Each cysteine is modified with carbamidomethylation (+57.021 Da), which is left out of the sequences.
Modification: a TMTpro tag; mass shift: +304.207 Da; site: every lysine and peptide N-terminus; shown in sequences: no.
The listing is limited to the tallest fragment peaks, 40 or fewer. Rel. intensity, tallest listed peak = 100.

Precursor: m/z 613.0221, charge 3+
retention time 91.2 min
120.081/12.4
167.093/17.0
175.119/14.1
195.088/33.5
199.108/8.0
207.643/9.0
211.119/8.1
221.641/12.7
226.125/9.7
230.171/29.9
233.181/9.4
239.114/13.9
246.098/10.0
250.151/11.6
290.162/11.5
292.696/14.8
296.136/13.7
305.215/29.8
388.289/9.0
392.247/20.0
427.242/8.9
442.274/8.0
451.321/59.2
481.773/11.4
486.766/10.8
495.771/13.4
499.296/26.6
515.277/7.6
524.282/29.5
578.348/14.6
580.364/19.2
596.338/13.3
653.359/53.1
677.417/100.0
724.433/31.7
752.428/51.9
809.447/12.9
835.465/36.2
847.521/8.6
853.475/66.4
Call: SFGGVTHGLPEK
ID confidence: firm
Chemical formula: C71[13C]14H135N17[15N]4O23
Calculated mass: 1836.0391 Da
Mass error: +2.9 ppm
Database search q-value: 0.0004
Taxon: Rattus norvegicus
Observed mass: 1836.044 Da
Stretches of unproven order: F2-G3
Marked peaks: 451.321 = y1, 580.364 = y2, 677.417 = y3, 847.521 = y5, 392.247 = b1, 596.338 = b3, 653.359 = b4, 752.428 = b5, 853.475 = b6, 495.771 = b7(2+), 524.282 = b8(2+), 835.465 = b6-18, 486.766 = b7-18(2+), 515.277 = b8-18(2+), 724.433 = a5, 167.093 = internal HG-28, 195.088 = internal HG, 211.119 = internal TH-28, 239.114 = internal TH, 296.136 = internal THG, 120.081 = F immonium, 305.215 = tag ion

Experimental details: The sample was obtained from Rattus norvegicus. Sample details: material: whole brain. Enzyme: trypsin. Fragmentation was carried out by HCD, with Orbitrap Fusion as the instrument.